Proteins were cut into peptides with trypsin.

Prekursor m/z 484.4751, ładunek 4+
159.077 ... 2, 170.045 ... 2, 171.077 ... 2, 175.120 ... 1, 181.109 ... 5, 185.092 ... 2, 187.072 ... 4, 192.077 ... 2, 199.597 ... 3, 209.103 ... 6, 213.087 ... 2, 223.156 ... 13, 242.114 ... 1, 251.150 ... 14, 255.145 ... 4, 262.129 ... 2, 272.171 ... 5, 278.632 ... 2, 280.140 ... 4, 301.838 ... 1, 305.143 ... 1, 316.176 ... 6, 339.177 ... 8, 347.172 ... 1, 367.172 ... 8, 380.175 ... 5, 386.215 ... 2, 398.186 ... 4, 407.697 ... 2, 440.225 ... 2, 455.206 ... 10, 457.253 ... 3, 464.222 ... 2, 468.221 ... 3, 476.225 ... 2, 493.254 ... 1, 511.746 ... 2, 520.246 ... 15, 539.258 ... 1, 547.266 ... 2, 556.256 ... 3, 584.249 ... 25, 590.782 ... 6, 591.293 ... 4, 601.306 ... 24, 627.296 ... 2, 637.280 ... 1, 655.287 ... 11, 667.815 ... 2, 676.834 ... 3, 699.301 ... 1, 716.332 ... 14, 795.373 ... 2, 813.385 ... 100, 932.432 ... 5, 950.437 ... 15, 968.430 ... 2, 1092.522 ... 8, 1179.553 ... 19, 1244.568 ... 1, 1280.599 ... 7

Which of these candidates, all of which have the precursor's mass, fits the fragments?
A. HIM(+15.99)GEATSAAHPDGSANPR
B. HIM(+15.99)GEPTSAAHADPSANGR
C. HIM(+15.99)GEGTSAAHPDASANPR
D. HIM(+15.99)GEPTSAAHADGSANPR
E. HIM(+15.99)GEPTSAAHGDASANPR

Selected: A, HIM(+15.99)GEATSAAHPDGSANPR.

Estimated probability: 0.99
Labelled peaks: 813.385 [y8], 584.249 [b5], 601.306 [y6], 1179.553 [y12], 950.437 [y9], 716.332 [y7], 251.150 [b2], 223.156 [a2], 655.287 [b6], 455.206 [b4], 1092.522 [y11], 367.172 [internal-SAAH], 1280.599 [y13], 209.103 [internal-AH], 932.432 [y9-H2O], 181.109 [internal-AH-CO], 272.171 [y2], 380.175 [b3-H2O], 280.140 [internal-AAH], 187.072 [internal-GE], 398.186 [b3], 591.293 [b6-CH4SO], 255.145 [y2-NH3], 199.597 [b3++], 556.256 [a5], 457.253 [y4], 440.225 [y4-NH3], 627.296 [a6], 213.087 [internal-PD], 159.077 [internal-SA], 795.373 [y8-H2O], 386.215 [y3], 185.092 [internal-PD-CO], 175.120 [y1], 699.301 [y7-NH3], 637.280 [b6-H2O]